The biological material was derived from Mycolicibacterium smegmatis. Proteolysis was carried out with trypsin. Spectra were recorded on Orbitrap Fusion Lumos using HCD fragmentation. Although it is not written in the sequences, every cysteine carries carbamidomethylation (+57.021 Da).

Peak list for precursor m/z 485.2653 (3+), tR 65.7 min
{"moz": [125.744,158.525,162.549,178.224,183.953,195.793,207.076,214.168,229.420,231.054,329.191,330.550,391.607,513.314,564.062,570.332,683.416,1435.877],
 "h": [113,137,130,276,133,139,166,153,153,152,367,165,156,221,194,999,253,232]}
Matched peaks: y3 at 329.191, y5 at 513.314, y6 at 570.332, y7 at 683.416
Candidates:
  ENDIWLLGAIGPR | 0.90
Matched intensity: 44% | Bonds covered: 4 of 12 | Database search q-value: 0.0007 | Observed mass: 1452.774 Da